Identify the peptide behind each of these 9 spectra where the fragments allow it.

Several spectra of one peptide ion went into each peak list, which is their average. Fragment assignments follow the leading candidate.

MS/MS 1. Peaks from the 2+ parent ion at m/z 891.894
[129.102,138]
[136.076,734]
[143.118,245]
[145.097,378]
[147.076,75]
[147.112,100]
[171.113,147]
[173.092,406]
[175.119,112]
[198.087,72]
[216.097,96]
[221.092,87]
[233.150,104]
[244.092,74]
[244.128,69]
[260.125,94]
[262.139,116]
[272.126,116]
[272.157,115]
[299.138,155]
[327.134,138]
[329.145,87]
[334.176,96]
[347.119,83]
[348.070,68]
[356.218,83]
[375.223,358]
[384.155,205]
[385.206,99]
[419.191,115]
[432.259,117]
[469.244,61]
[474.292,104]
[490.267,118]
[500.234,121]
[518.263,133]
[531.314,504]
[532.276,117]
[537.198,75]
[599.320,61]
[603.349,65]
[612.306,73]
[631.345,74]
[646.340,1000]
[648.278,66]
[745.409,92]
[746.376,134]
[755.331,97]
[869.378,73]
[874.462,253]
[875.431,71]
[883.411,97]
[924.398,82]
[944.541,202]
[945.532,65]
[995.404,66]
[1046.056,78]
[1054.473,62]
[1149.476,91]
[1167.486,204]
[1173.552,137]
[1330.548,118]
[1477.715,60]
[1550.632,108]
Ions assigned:
* 233.150 = y2 +IT
* 173.092 = b2 +TA
* 260.125 = b3 +S
* 924.398 = b9
* 1167.486 = b11 +N(+0.98)Q
* 1330.548 = b12 +Y
* 1550.632 = b14 +YG
* 272.157 = y3-H2O
* 329.145 = b4-H2O
* 1149.476 = b11-H2O
* 145.097 = a2
* 334.176 = internal YGI
* 347.119 = internal SSGD
* 384.155 = internal YYG
* 136.076 = imm(Y)
Interpretation: TASSGDYNKN(+0.98)QYYGIT
Est. probability: 0.75
Not ruled out: TASSGDYN(+0.98)KNQYYGIT 0.15

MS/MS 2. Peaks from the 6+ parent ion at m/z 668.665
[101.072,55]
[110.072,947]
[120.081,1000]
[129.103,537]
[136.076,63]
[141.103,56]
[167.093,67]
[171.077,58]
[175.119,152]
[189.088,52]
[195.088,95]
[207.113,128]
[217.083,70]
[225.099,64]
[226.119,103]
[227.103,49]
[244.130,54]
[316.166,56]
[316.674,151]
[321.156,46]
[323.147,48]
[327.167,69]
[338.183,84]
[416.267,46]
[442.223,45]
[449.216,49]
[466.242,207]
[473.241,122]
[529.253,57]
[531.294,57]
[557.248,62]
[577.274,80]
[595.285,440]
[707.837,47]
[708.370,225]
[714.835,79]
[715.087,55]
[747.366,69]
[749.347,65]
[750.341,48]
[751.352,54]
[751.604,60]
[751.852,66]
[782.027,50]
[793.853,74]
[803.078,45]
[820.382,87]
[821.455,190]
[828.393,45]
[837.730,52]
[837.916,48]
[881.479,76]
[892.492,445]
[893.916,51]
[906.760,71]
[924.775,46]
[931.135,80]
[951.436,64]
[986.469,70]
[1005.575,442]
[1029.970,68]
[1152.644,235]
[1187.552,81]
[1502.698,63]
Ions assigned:
* 175.119 = y1 +R
* 338.183 = y2 +Y
* 466.242 = y3 +Q
* 595.285 = y4 +E
* 708.370 = y5 +I
* 821.455 = y6 +L
* 892.492 = y7 +A
* 1005.575 = y8 +I
* 1152.644 = y9 +F
* 881.479 = y14²⁺
* 803.078 = y21³⁺
* 931.135 = y25³⁺
* 217.083 = b2 +TD
* 747.366 = b7
* 749.347 = b22³⁺
* 906.760 = b26³⁺
* 321.156 = y2-NH3
* 449.216 = y3-NH3
* 577.274 = y4-H2O
* 327.167 = b3-H2O
* 189.088 = a2
* 167.093 = internal GH-CO
* 195.088 = internal GH
* 227.103 = internal PE
* 244.130 = internal DK
* 316.166 = internal PAF
* 323.147 = internal QGH
* 473.241 = internal PLFD
* 101.072 = imm(Q)
* 110.072 = imm(H)
* 120.081 = imm(F)
* 136.076 = imm(Y)
Interpretation: TDKPAFSFQGHPEASPGPHDAAPLFDHFIALIEQYR
Est. probability: 0.90

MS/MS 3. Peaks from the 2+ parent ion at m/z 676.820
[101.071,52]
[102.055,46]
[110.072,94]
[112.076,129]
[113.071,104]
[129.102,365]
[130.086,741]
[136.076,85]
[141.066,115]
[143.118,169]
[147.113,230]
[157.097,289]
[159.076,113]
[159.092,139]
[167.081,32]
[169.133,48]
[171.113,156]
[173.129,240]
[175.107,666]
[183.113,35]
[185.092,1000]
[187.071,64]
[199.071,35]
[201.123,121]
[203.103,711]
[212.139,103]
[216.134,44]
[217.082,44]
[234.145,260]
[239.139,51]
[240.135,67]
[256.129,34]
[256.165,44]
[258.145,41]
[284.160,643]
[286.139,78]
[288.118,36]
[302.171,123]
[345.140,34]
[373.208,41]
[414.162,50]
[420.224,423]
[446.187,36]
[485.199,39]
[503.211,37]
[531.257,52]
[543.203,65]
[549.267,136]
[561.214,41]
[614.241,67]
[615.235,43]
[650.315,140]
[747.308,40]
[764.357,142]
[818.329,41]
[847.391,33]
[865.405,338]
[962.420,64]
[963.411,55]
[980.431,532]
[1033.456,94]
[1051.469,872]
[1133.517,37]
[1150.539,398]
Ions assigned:
* 147.113 = y1 +K
* 234.145 = y2 +S
* 420.224 = y3 +W
* 549.267 = y4 +E
* 650.315 = y5 +T
* 764.357 = y6 +N
* 865.405 = y7 +T
* 980.431 = y8 +D
* 1051.469 = y9 +A
* 1150.539 = y10 +V
* 203.103 = b2 +TT
* 302.171 = b3 +V
* 373.208 = b4 +A
* 129.102 = y1-H2O
* 130.086 = y1-NH3
* 216.134 = y2-H2O
* 531.257 = y4-H2O
* 847.391 = y7-H2O
* 962.420 = y8-H2O
* 963.411 = y8-NH3
* 1033.456 = y9-H2O
* 1133.517 = y10-NH3
* 185.092 = b2-H2O
* 284.160 = b3-H2O
* 175.107 = a2
* 143.118 = internal VA-CO
* 159.076 = internal AD-CO
* 171.113 = internal VA
* 173.129 = internal TV-CO
* 183.113 = internal TV-H2O
* 187.071 = internal AD
* 199.071 = internal DT-H2O
* 201.123 = internal TV
* 217.082 = internal DT
* 286.139 = internal VAD
* 288.118 = internal ADT
* 345.140 = internal NTE
* 446.187 = internal TNTE
* 102.055 = imm(E)
* 159.092 = imm(W)
Interpretation: TTVADTNTEWSK
Est. probability: 0.99

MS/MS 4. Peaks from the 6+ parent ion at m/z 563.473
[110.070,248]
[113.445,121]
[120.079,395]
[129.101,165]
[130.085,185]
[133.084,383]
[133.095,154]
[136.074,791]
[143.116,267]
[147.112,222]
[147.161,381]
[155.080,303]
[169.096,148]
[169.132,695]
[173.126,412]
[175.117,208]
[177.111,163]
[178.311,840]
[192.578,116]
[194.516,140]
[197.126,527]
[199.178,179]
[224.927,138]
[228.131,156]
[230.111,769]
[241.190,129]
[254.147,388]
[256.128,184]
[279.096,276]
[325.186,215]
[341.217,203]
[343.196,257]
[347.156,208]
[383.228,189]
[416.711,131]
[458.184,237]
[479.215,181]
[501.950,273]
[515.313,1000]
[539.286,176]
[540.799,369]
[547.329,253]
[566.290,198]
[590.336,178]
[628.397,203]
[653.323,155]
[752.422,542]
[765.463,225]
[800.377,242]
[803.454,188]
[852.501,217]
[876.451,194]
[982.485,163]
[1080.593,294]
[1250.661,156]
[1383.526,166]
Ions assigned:
* 147.112 = y1 +K
* 515.313 = y5
* 628.397 = y6 +I
* 765.463 = y7 +H
* 383.228 = y7²⁺
* 852.501 = y8 +S
* 1080.593 = y10 +DL
* 540.799 = y10²⁺
* 590.336 = y11²⁺ +V
* 752.422 = y15²⁺
* 501.950 = y15³⁺
* 230.111 = b2 +TQ
* 343.196 = b3 +L
* 800.377 = b8
* 129.101 = y1-H2O
* 130.085 = y1-NH3
* 325.186 = b3-H2O
* 566.290 = b6-H2O
* 653.323 = b7-H2O
* 982.485 = b10-H2O
* 155.080 = internal PG
* 169.096 = internal AP
* 169.132 = internal PV-CO
* 197.126 = internal PV
* 228.131 = internal GVA
* 254.147 = internal PGV
* 256.128 = internal TPG
* 279.096 = internal YD
* 458.184 = internal PSGSE
* 479.215 = internal SLYD
* 110.070 = imm(H)
* 136.074 = imm(Y)
Interpretation: TQLPSGSELSLYDIAPVTPGVAVDLSHIPTAVK
Est. probability: 0.90

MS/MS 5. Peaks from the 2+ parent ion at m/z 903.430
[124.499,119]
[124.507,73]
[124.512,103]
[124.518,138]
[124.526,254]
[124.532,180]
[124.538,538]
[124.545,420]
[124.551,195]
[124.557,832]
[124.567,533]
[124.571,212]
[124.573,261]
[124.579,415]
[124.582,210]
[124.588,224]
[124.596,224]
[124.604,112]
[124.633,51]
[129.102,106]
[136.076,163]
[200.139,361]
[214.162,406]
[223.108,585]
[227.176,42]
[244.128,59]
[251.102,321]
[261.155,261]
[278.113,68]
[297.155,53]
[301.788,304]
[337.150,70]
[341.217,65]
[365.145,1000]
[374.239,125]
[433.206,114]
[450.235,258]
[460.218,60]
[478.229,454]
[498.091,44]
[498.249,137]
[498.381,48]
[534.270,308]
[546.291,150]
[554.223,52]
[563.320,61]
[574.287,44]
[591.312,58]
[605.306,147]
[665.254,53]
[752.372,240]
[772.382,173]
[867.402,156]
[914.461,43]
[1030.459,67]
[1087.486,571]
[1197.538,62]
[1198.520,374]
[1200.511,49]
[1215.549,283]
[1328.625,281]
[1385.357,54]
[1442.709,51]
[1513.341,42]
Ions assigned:
* 261.155 = y2 +NK
* 374.239 = y3 +L
* 534.270 = y4 +C(+57.02)
* 605.306 = y5 +A
* 752.372 = y6 +F
* 867.402 = y7 +D
* 1030.459 = y8 +Y
* 1087.486 = y9 +G
* 1215.549 = y10 +Q
* 1328.625 = y11 +L
* 251.102 = b2 +SY
* 365.145 = b3 +N
* 478.229 = b4 +L
* 591.312 = b5 +L
* 129.102 = y1-H2O
* 244.128 = y2-NH3
* 1197.538 = y10-H2O
* 1198.520 = y10-NH3
* 460.218 = b4-H2O
* 574.287 = b5-NH3
* 223.108 = a2
* 337.150 = a3
* 450.235 = a4
* 563.320 = a5
* 227.176 = internal LL
* 278.113 = internal YN
* 341.217 = internal NLL
* 136.076 = imm(Y)
Interpretation: SYNLLQGYDFAC(+57.02)LNK
Est. probability: 0.99

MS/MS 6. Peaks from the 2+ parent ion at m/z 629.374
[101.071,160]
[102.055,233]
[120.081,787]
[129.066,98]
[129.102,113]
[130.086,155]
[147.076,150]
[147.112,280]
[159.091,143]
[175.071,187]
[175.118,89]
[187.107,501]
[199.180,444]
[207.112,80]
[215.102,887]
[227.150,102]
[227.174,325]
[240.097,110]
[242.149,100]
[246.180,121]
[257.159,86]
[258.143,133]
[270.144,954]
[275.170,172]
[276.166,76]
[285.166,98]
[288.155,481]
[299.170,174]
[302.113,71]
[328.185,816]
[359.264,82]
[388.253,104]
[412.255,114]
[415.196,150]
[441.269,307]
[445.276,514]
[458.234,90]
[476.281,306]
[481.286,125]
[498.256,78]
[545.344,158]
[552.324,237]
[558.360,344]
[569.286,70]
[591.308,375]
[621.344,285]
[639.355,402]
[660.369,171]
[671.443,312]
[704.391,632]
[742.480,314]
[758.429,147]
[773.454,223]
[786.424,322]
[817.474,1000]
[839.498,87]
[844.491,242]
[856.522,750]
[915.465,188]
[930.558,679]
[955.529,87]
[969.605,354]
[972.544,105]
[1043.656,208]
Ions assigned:
* 147.112 = y1 +K
* 275.170 = y2 +Q
* 388.253 = y3 +L
* 445.276 = y4 +G
* 558.360 = y5 +L
* 671.443 = y6 +L
* 742.480 = y7 +A
* 175.071 = b2 +SS
* 288.155 = b3 +L
* 129.102 = y1-H2O
* 130.086 = y1-NH3
* 257.159 = y2-H2O
* 258.143 = y2-NH3
* 270.144 = b3-H2O
* 498.256 = b5-H2O
* 569.286 = b6-H2O
* 147.076 = a2
* 299.170 = internal GLQ
* 412.255 = internal LGLQ
* 101.071 = imm(Q)
Interpretation: SSLLN(+0.98)ALLGLQK
Est. probability: 0.99
Probable second peptide in the scan: DVIILLDSITR, 2+, precursor 629.37. Ions: y1 175.118, b2 215.102, y2 276.166, b3 328.185, b4 441.269, y4 476.281, y5 591.308, y6 704.391, y7 817.474, y8 930.558, y9 1043.656

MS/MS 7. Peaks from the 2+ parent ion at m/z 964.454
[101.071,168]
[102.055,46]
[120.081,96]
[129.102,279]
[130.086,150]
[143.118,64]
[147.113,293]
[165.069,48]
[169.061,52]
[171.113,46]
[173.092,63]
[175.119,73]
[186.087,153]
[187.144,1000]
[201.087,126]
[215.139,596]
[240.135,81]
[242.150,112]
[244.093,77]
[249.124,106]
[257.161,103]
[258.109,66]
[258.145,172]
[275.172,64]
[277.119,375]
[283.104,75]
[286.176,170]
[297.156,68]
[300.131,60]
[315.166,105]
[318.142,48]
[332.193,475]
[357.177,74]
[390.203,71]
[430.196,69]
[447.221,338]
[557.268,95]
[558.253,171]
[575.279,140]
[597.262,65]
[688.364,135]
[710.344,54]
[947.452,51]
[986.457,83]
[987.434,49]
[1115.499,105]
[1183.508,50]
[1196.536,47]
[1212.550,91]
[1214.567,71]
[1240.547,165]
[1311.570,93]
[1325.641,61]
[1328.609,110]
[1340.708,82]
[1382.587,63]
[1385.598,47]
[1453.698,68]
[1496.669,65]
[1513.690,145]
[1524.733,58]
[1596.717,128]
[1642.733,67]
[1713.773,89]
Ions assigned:
* 147.113 = y1 +K
* 275.172 = y2 +Q
* 332.193 = y3 +G
* 447.221 = y4 +D
* 575.279 = y5 +Q
* 688.364 = y6 +I
* 1115.499 = y9 +E(+21.98)FE
* 558.253 = y9²⁺
* 1214.567 = y10 +V
* 1328.609 = y11 +N
* 1513.690 = y13 +GQ
* 1642.733 = y14 +E
* 1713.773 = y15 +A
* 215.139 = b2 +TL
* 286.176 = b3 +A
* 1240.547 = b11
* 1596.717 = b14 +IQD
* 129.102 = y1-H2O
* 130.086 = y1-NH3
* 257.161 = y2-H2O
* 258.145 = y2-NH3
* 315.166 = y3-NH3
* 430.196 = y4-NH3
* 557.268 = y5-H2O
* 947.452 = y8-NH3
* 1496.669 = y13-NH3
* 187.144 = a2
* 1212.550 = a11
* 173.092 = internal AE-CO
* 186.087 = internal GQ
* 201.087 = internal AE
* 242.150 = internal IQ
* 244.093 = internal QD
* 249.124 = internal FE-CO
* 258.109 = internal AEG
* 277.119 = internal FE
* 300.131 = internal GQN
* 357.177 = internal IQD
* 390.203 = internal FEI
* 101.071 = imm(Q)
* 102.055 = imm(E)
* 120.081 = imm(F)
Interpretation: TLAEGQNVEFEIQDGQK and a sodium ion in place of a proton (+21.982 Da), position not fixed by the fragments
Est. probability: 0.99

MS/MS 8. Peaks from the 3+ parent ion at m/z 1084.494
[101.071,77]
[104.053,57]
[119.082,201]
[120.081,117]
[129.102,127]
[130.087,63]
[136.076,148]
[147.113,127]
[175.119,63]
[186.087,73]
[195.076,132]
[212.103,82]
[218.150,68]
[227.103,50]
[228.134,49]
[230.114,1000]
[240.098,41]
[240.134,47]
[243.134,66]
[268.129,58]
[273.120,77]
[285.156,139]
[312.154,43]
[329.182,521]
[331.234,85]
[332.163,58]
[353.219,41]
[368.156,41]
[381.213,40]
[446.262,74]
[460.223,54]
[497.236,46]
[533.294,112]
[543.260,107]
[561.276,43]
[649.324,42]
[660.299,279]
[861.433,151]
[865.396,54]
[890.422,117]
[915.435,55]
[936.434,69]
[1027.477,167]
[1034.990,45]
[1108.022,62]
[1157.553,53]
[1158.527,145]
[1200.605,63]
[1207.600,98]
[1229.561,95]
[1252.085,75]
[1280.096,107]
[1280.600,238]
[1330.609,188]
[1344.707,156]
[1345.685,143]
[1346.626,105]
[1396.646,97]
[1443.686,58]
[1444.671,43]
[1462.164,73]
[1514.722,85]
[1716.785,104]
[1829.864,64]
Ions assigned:
* 147.113 = y1 +K
* 218.150 = y2 +A
* 331.234 = y3 +L
* 446.262 = y4 +D
* 533.294 = y5 +S
* 890.422 = y8 +NQD
* 1027.477 = y9 +H
* 1158.527 = y10 +M
* 1229.561 = y11 +A
* 1330.609 = y12 +T
* 1443.686 = y13 +I
* 1514.722 = y14 +A
* 1716.785 = y16 +SD
* 1829.864 = y17 +L
* 915.435 = y17²⁺
* 1252.085 = y23²⁺
* 1280.600 = y24²⁺ +G
* 1396.646 = y26²⁺ +TM
* 1462.164 = y27²⁺ +M
* 230.114 = b2 +TQ
* 329.182 = b3 +V
* 460.223 = b4 +M
* 561.276 = b5 +T
* 129.102 = y1-H2O
* 130.087 = y1-NH3
* 1034.990 = y19-H2O²⁺
* 212.103 = b2-H2O
* 312.154 = b3-NH3
* 543.260 = b5-H2O
* 228.134 = internal QV
* 243.134 = internal Q(+0.98)L
* 332.163 = internal VMT
* 101.071 = imm(Q)
* 104.053 = imm(M)
* 1444.671 = y13 isotope
Interpretation: TQVMTMGGMVEQQ(+0.98)LSDAITAMHNQDSDLAK
Est. probability: 0.50
Not ruled out: TQVMTMGGMVEQ(+0.98)QLSDAITAMHNQDSDLAK 0.50

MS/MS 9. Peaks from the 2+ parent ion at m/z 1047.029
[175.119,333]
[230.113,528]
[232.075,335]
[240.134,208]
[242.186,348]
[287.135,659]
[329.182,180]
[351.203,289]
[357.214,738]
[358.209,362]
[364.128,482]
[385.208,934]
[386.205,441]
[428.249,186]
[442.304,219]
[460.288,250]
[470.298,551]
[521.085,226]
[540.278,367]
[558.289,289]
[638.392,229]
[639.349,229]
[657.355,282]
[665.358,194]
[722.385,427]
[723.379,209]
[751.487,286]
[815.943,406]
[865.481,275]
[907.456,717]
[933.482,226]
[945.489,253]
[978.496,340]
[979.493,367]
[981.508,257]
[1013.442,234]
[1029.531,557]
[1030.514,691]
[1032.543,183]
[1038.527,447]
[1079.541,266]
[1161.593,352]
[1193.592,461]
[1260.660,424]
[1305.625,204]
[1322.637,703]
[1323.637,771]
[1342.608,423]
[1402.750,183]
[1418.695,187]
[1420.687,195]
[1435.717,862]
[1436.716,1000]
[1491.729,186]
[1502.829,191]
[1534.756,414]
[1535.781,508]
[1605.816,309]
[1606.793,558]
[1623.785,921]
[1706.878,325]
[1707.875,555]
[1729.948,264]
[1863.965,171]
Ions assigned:
* 351.203 = y3 +GFK
* 665.358 = y6 +SNL
* 722.385 = y7 +G
* 907.456 = y9 +GQ
* 978.496 = y10 +A
* 1079.541 = y11 +T
* 540.278 = y11²⁺
* 1323.637 = y13 +EN(+0.98)
* 1436.716 = y14 +I
* 1535.781 = y15 +V
* 1606.793 = y16 +A
* 1707.875 = y17 +T
* 1863.965 = y19 +GV
* 230.113 = b2 +TQ
* 287.135 = b3 +G
* 386.205 = b4 +V
* 558.289 = b6 +TA
* 657.355 = b7 +V
* 1305.625 = y13-H2O
* 1418.695 = y14-H2O
* 639.349 = b7-H2O
* 358.209 = a4
* 1038.527 = p-NH3²⁺
* 329.182 = internal GVTA
* 723.379 = y7 isotope
* 979.493 = y10 isotope
Interpretation: TQGVTAVIEN(+0.98)TAGQGSNLGFK
Est. probability: 0.99

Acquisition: Sample origin: Escherichia coli. Fragmented by HCD.